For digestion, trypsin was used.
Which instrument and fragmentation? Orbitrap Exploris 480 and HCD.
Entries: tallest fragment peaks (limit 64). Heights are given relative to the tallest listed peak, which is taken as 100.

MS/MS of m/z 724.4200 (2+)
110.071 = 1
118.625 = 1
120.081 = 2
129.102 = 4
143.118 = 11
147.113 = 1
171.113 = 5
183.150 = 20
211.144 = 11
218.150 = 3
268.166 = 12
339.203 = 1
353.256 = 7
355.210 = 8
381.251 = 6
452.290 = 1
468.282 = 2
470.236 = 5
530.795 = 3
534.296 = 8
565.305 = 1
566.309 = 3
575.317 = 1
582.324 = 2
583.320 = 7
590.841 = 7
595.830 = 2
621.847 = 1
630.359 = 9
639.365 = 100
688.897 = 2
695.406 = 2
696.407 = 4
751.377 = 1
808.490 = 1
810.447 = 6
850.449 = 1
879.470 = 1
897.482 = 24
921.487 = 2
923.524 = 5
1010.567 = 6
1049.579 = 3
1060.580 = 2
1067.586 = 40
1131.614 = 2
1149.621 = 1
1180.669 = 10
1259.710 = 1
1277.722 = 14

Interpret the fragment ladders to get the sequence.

The precursor at m/z 724.4200 with charge 2+ has a neutral mass of 1446.825 Da.

We read the y series from the C-terminus, starting from water plus a proton (19.018):
y1 147.113: +128.095 = K
y2 218.150: +71.037 = A
y3 355.210: +137.060 = H
y4 470.236: +115.026 = D
y5 583.320: +113.084 = L/I
y6 696.407: +113.087 = L/I
y7 810.447: +114.040 = N
y8 897.482: +87.035 = S
y9 1010.567: +113.085 = L/I
y10 1067.586: +57.019 = G
y11 1180.669: +113.083 = L/I
y12 1277.722: +97.053 = P
Last y ion to whole peptide (MH+): 170.11 = possibly A + V, or G + L/I (order not shown)

b series from the N-terminal end, starting value H+ (1.007):
b2 171.113: +170.106 = possibly A + V, or G + L/I (order not shown)
b3 268.166: +97.053 = P
b4 381.251: +113.085 = L/I

What the steps support is <170.106>PLGLSNLLDHAK; they leave the rest open. L = Leu or Ile.

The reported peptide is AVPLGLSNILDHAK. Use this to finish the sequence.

170.106: AV, 170.106 by calculation
Its calculated mass is 1446.819 Da, and the precursor gives 1446.825.

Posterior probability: 99%
Peaks accounted for: 110.071 immonium H, 129.102 y1-H2O+, 143.118 a2+, 147.113 y1+, 171.113 b2+, 183.150 int. PL-CO, 211.144 int. PL, 218.150 y2+, 268.166 b3+, 353.256 a4+, 355.210 y3+, 381.251 b4+, 468.282 int. PLGLS, 470.236 y4+, 534.296 y10++, 565.305 y5-H2O+, 582.324 y11-NH3++, 583.320 y5+, 590.841 y11++, 630.359 y12-H2O++, 639.365 y12++, 688.897 y13++, 696.407 y6+, 810.447 y7+, 879.470 y8-H2O+, 897.482 y8+, 1010.567 y9+, 1049.579 y10-H2O+, 1067.586 y10+, 1180.669 y11+, 1259.710 y12-H2O+, 1277.722 y12+